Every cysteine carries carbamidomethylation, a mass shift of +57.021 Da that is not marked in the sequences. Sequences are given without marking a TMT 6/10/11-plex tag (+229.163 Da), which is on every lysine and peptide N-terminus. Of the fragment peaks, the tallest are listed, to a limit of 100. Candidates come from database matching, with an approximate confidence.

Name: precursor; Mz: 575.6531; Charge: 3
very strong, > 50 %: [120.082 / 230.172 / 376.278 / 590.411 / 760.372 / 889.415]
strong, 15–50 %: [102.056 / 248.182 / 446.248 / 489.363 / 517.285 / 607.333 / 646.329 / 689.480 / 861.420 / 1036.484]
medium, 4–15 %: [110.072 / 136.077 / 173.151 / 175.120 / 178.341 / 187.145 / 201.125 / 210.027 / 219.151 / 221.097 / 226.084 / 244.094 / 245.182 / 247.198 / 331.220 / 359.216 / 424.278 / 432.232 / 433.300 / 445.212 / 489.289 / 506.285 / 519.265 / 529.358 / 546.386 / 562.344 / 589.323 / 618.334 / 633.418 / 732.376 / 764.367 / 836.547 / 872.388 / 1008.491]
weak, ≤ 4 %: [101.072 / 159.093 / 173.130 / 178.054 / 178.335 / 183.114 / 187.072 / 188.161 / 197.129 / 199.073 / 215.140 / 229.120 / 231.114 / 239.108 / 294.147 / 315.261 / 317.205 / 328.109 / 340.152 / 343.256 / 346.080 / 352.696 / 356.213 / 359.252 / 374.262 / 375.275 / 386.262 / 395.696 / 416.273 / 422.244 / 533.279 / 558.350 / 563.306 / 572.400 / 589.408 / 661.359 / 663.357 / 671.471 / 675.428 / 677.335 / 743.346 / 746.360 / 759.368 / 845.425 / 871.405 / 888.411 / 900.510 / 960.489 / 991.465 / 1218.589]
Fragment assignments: 376.28: y1 +K, 489.36: y2 +I, 245.18: y2^2+, 590.41: y3 +T, 689.48: y4 +V, 836.55: y5 +F, 331.22: b1 +T, 446.25: b2 +N(+0.98), 517.29: b3 +A, 646.33: b4 +E, 760.37: b5 +N, 889.42: b6 +E, 1036.48: b7 +F, 359.25: y1-NH3, 572.40: y3-H2O, 671.47: y4-H2O, 743.35: b5-NH3, 871.41: b6-H2O, 872.39: b6-NH3, 1218.59: b9-H2O, 489.29: a3, 618.33: a4, 732.38: a5, 861.42: a6, 1008.49: a7, 173.13: internal VT-CO, 183.11: internal VT-H2O, 187.07: internal N(+0.98)A, 187.15: internal TI-CO, 197.13: internal TI-H2O, 201.13: internal VT, 215.14: internal TI, 226.08: internal EN-H2O, 244.09: internal EN, 102.06: Imm-E, 120.08: Imm-F, 230.17: cleaved tag
Suggested sequence: TN(+0.98)AENEFVTIK [confident, 99%]
PTMs: deamidation on N2; Calculated monoisotopic mass: 1723.9398 Da; Bonds covered: 10 of 10; Precursor neutral mass: 1723.937 Da; Order not shown by the fragments: none

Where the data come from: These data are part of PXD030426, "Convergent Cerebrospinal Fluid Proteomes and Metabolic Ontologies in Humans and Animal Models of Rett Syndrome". Species in the dataset: Homo sapiens and Rattus norvegicus. The digesting enzyme was trypsin. Spectra were recorded on Orbitrap Fusion Lumos using HCD fragmentation.